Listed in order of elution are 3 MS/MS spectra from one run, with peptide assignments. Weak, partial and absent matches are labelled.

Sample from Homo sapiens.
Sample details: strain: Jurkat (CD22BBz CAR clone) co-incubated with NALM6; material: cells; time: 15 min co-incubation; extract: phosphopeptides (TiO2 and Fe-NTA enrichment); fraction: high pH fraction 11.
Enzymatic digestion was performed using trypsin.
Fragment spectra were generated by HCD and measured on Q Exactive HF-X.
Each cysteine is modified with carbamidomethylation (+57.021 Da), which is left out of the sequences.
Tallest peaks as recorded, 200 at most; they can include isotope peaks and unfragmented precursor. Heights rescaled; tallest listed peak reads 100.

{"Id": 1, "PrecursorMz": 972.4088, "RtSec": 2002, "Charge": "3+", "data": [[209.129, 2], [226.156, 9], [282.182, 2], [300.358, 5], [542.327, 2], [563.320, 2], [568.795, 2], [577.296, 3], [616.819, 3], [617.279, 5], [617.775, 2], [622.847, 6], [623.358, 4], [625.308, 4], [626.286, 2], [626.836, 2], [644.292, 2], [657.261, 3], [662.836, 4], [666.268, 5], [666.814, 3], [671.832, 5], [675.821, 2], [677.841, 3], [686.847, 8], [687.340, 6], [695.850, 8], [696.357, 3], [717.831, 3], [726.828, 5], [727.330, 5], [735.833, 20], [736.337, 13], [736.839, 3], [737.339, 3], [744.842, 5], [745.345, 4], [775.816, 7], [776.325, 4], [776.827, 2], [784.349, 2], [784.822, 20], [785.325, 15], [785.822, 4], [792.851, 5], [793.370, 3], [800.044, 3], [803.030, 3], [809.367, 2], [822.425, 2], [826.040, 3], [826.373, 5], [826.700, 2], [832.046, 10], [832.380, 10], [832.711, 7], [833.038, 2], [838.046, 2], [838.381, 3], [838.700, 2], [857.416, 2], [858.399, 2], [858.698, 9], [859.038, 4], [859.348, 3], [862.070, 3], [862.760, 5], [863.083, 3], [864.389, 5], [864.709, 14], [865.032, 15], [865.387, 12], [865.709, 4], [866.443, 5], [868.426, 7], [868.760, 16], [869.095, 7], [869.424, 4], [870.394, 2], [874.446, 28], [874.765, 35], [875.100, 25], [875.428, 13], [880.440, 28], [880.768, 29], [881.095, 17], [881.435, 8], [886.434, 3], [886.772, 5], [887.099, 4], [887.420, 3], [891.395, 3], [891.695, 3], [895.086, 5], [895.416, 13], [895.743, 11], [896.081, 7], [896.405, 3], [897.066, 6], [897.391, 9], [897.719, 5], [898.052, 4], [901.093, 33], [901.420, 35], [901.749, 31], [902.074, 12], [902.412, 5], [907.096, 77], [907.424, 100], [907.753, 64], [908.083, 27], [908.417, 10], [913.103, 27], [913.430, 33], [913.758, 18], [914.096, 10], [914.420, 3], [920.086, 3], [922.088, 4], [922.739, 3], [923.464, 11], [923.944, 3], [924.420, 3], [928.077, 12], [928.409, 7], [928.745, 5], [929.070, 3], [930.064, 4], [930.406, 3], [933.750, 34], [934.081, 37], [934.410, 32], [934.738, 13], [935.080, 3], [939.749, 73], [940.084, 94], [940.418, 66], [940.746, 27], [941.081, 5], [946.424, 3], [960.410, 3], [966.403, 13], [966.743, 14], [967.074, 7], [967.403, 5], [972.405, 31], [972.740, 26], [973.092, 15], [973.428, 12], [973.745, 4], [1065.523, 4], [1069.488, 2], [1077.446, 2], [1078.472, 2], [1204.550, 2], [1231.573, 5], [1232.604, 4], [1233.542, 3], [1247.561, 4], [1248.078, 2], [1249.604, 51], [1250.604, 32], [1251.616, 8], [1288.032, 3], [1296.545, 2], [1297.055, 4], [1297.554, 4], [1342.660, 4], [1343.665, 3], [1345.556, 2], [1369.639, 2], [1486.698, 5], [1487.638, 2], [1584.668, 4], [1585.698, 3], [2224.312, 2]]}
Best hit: KPSGGS(ph)S(ph)RGNSRPGT(ph)PSAEGGSTSSTLR (unlikely) / KPS(ph)GGSS(ph)RGNSRPGT(ph)PSAEGGSTSSTLR (unlikely) / KPS(ph)GGSSRGNS(ph)RPGT(ph)PSAEGGSTSSTLR (unlikely) / KPSGGS(ph)SRGNS(ph)RPGT(ph)PSAEGGSTSSTLR (unlikely)
Fragment ions (first sequence): 563.320 y5; 1065.523 y11; 1249.604 y13; 625.308 y13^2; 1487.638 y15; 792.851 y16^2; 226.156 b2; 666.268 b12^2; 1069.488 y21-NH3^2; 1296.545 y26-H3PO4^2; 209.129 b2-NH3; 1077.446 b11-H3PO4; 1233.542 b12-H3PO4; 617.279 b12-H3PO4^2; 657.261 b12-H2O^2; 784.822 b15-H3PO4^2; 939.749 precursor-H3PO4^3; 966.403 precursor-H2O^3; 972.405 precursor^3; 617.775 b12-H3PO4^2 isotope; 785.325 b15-H3PO4^2 isotope; 785.822 b15-H3PO4^2 2nd isotope; 940.084 precursor-H3PO4^3 isotope; 940.418 precursor-H3PO4^3 2nd isotope; 940.746 precursor-H3PO4^3 3rd isotope; 966.743 precursor-H2O^3 isotope; 967.074 precursor-H2O^3 2nd isotope; 967.403 precursor-H2O^3 3rd isotope; 972.740 precursor^3 isotope; 1250.604 y13 isotope; 1251.616 y13 2nd isotope; 1297.055 y26-H3PO4^2 isotope; 1297.554 y26-H3PO4^2 2nd isotope

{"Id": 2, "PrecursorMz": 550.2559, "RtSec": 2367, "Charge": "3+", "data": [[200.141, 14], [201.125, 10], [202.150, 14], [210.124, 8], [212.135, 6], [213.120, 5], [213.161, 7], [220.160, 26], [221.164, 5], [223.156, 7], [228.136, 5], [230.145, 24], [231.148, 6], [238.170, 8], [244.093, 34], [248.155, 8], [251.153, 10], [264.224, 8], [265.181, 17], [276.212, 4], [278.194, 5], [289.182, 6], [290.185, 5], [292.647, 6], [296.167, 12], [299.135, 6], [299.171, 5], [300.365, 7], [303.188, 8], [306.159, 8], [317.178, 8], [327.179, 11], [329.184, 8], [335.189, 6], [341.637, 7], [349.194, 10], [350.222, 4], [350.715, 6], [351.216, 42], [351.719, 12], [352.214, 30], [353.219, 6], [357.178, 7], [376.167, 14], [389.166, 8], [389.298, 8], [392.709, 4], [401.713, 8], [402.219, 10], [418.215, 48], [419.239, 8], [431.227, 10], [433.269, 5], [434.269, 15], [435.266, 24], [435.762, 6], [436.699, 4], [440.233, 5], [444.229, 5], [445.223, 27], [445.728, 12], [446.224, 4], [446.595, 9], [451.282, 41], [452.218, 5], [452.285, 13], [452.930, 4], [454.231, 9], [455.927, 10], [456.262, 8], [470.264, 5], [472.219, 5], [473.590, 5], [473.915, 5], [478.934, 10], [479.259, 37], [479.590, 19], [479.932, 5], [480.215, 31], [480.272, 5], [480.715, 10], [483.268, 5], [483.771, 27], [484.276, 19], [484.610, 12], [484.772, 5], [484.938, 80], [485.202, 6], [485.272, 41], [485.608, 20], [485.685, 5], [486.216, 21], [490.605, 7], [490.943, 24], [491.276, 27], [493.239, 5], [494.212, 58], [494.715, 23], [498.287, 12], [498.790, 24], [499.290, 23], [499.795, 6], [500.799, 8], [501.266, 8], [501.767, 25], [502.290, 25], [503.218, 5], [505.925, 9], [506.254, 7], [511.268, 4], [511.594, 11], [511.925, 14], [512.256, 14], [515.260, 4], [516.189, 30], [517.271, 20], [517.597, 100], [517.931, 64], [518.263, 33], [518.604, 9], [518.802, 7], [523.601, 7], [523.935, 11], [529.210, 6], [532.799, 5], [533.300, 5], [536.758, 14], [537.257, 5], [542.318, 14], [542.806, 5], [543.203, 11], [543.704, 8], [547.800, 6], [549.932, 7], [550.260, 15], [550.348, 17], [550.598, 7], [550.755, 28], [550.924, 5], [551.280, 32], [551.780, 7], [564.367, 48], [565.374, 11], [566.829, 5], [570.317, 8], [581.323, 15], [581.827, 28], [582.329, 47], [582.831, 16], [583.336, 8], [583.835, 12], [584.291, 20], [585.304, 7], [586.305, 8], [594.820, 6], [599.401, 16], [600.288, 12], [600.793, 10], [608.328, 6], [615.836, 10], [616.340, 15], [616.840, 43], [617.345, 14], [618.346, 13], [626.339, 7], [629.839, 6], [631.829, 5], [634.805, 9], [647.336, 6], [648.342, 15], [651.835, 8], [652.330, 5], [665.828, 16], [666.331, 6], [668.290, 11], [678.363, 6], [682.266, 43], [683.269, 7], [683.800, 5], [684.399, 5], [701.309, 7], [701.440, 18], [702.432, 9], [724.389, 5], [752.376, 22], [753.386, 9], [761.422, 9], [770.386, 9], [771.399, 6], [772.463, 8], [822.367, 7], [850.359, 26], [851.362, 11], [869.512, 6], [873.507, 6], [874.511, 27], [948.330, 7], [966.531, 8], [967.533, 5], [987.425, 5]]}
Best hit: DAR(+6)S(ph)PS(ph)PAHIVSNK(+4) (confident)
Molecular formula: C56[13C]6H101[2H]4N21O27P2
Calculated mass: 1647.7416 Da
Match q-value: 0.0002
Protein's organism: Homo sapiens
Fragment ions: 265.181 y2; 352.214 y3; 451.282 y4; 564.367 y5; 351.216 y6^2; 772.463 y7; 869.512 y8; 435.266 y8^2; 349.194 b3; 516.189 b4; 948.330 b8; 543.203 b9^2; 248.155 y2-NH3; 335.189 y3-NH3; 433.269 y4-H2O; 684.399 y6-NH3; 418.215 b4-H3PO4; 682.266 b6-H3PO4; 341.637 b6-H3PO4^2; 850.359 b8-H3PO4; 987.425 b9-H3PO4; 494.212 b9-H3PO4^2; 600.288 b11-H3PO4^2; 517.597 precursor-H3PO4^3; 550.260 precursor^3; 306.159 int PAH; 350.222 int HIV; 419.239 int PAHI; 351.719 y6^2 isotope; 353.219 y3 isotope; 452.285 y4 isotope; 494.715 b9-H3PO4^2 isotope; 517.931 precursor-H3PO4^3 isotope; 518.263 precursor-H3PO4^3 2nd isotope; 543.704 b9^2 isotope; 550.598 precursor^3 isotope; 565.374 y5 isotope; 600.793 b11-H3PO4^2 isotope; 683.269 b6-H3PO4 isotope; 851.362 b8-H3PO4 isotope

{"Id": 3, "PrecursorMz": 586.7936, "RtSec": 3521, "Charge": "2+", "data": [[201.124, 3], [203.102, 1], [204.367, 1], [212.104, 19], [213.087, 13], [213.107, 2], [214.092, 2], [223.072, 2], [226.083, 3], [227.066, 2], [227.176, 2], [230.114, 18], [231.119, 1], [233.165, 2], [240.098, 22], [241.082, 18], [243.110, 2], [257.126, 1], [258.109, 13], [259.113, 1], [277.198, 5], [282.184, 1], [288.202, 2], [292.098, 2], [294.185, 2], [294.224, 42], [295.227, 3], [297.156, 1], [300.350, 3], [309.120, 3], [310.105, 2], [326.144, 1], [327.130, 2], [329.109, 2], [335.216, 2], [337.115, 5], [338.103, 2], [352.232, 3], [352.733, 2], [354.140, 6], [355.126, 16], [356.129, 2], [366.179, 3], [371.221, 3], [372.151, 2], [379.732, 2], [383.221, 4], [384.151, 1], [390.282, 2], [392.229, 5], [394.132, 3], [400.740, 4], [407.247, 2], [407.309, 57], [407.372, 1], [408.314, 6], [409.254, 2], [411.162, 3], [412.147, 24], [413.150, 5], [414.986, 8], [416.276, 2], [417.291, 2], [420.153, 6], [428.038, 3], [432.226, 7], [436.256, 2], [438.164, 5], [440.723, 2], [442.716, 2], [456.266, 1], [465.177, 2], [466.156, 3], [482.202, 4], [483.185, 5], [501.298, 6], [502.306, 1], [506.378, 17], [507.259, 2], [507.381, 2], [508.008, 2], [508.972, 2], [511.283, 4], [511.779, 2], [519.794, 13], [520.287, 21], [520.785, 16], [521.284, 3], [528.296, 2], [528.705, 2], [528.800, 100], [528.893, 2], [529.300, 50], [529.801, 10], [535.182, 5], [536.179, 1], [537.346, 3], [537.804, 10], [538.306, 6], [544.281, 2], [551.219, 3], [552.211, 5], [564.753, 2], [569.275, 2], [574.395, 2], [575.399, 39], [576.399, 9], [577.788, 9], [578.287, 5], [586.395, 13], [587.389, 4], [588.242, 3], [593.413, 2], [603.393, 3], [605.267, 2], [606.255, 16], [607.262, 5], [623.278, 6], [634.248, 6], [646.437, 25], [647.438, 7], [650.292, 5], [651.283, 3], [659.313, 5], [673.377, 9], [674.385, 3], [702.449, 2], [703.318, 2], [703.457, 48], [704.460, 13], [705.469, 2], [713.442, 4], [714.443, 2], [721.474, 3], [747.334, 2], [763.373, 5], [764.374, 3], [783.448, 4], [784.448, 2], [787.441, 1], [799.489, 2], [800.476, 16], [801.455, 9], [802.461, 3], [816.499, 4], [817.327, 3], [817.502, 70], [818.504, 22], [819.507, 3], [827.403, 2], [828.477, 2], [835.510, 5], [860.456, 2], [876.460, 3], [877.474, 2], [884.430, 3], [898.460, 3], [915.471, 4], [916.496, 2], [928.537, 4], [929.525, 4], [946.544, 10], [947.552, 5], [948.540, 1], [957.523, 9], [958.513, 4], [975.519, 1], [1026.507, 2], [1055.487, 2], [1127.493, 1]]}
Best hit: QENGAS(ph)VILR(+6) (confident)
Molecular formula: C39[13C]6H80N15O19P
Calculated mass: 1171.5694 Da
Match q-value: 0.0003
Protein's organism: Homo sapiens
Fragment ions: 294.224 y2; 407.309 y3; 506.378 y4; 673.377 y5; 915.471 y8; 258.109 b2; 372.151 b3; 277.198 y2-NH3; 390.282 y3-NH3; 575.399 y5-H3PO4; 288.202 y5-H3PO4^2; 646.437 y6-H3PO4; 703.457 y7-H3PO4; 352.232 y7-H3PO4^2; 817.502 y8-H3PO4; 898.460 y8-NH3; 409.254 y8-H3PO4^2; 946.544 y9-H3PO4; 1026.507 y9-H2O; 240.098 b2-H2O; 241.082 b2-NH3; 354.140 b3-H2O; 355.126 b3-NH3; 411.162 b4-H2O; 412.147 b4-NH3; 482.202 b5-H2O; 483.185 b5-NH3; 230.114 a2; 537.804 precursor-H3PO4^2; 577.788 precursor-H2O^2; 227.176 int IL; 243.110 int NGA; 231.119 a2 isotope; 259.113 b2 isotope; 295.227 y2 isotope; 352.733 y7-H3PO4^2 isotope; 356.129 b3-NH3 isotope; 408.314 y3 isotope; 413.150 b4-NH3 isotope; 507.381 y4 isotope; 538.306 precursor-H3PO4^2 isotope; 576.399 y5-H3PO4 isotope; 578.287 precursor-H2O^2 isotope; 647.438 y6-H3PO4 isotope; 674.385 y5 isotope; 704.460 y7-H3PO4 isotope; 705.469 y7-H3PO4 2nd isotope; 818.504 y8-H3PO4 isotope; 819.507 y8-H3PO4 2nd isotope; 947.552 y9-H3PO4 isotope